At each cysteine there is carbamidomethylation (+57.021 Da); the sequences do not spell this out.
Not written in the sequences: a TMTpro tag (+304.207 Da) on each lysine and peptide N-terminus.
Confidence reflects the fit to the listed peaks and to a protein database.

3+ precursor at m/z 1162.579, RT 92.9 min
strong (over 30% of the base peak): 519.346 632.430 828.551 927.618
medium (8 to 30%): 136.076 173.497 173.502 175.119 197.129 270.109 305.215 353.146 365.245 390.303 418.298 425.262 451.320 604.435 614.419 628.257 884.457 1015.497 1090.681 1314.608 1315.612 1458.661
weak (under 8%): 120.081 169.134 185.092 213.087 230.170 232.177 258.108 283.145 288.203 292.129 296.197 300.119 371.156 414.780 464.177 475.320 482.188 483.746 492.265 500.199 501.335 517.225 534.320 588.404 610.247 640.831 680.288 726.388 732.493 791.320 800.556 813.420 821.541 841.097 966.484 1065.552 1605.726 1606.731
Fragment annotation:
175.119  y1 +R
288.203  y2 +I
425.262  y3 +H
726.388  y6 +TAE
813.420  y7 +S
884.457  y8 +A
1015.497  y9 +M
1314.608  y12 +PSD
1458.661  y14 +GS
1605.726  y15 +F
418.298  b1 +L
519.346  b2 +T
632.430  b3 +I
828.551  b5 +PV
927.618  b6 +V
1090.681  b7 +Y
501.335  b2-H2O
614.419  b3-H2O
390.303  a1
604.435  a3
800.556  a5
169.134  int PV-CO
185.092  int SP
197.129  int PV
213.087  int PD
258.108  int EQ
270.109  int PDG
292.129  int QY
296.197  int PVV
300.119  int PSD
371.156  int PDGT
500.199  int PDGTE
628.257  int PDGTEQ
120.081  F immonium
136.076  Y immonium
305.215  cleaved tag
1315.612  y12 iso1
1606.731  y15 iso1
Suggested sequence: LTIPVVYPDGTEQYFGSPSDMASTAEHIR [firm, 99%]
Modified residues: only the fixed ones
Elemental formula: C149[13C]7H238N36[15N]2O50S
Theoretical neutral mass: 3484.7145 Da
Intensity explained: 75%
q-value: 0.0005
Residues whose order the peaks leave open: P4-V5, P8-Y14, G16-S17, P18-D20, T24-E26

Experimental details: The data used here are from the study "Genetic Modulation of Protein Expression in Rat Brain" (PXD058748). Species sampled: Rattus norvegicus. Experimental condition: material: whole brain. Peptides were generated by digestion with trypsin. Precursors were fragmented using HCD; instrument: Orbitrap Fusion.